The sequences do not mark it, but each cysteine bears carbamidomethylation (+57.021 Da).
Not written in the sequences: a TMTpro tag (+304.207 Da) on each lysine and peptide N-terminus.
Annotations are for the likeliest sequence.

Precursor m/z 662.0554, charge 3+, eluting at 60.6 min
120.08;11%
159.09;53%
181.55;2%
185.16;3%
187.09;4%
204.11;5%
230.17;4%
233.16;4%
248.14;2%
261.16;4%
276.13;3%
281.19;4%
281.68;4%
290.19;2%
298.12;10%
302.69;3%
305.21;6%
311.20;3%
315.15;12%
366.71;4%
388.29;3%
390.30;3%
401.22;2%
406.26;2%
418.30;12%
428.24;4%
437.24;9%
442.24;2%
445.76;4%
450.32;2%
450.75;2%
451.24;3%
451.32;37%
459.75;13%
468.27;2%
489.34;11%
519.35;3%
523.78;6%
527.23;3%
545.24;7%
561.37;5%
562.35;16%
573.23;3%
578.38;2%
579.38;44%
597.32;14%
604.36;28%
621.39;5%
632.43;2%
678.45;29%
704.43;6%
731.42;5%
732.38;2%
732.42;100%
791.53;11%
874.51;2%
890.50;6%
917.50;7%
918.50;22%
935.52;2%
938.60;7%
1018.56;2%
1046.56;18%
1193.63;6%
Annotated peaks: 451.32 is y1 | 579.38 is y2 | 290.19 is y2++ | 678.45 is y3 | 791.53 is y4 | 938.60 is y5 | 418.30 is b1 | 489.34 is b2 | 604.36 is b3 | 732.42 is b4 | 918.50 is b5 | 1046.56 is b6 | 1193.63 is b7 | 561.37 is y2-H2O | 562.35 is y2-NH3 | 281.68 is y2-NH3++ | 390.30 is a1 | 704.43 is a4 | 890.50 is a5 | 1018.56 is a6 | 233.16 is int(FL-CO) | 248.14 is int(QF-CO) | 261.16 is int(FL) | 276.13 is int(QF) | 315.15 is int(QW) | 120.08 is imm(F) | 159.09 is imm(W) | 305.21 is whole tag
Top candidate: LADQWQFLVQK (99%)
PTMs: only the fixed ones | Explained intensity: 75% | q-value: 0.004 | Protein: Spectrin alpha chain, non-erythrocytic 1 (Sptan1, P16546) | Location: 1636-1646 | Observed mass: 1983.144 Da | Peptide ends: one end was not made by the enzyme | Order not fixed by the main ion series: none

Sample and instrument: The origin of the sample is Mus musculus. Recorded for this sample: material: cerebellum; tmt mix: wild type and Fmr1 knockout. Proteolysis was carried out with trypsin. Spectra from Orbitrap Eclipse, fragmentation method HCD.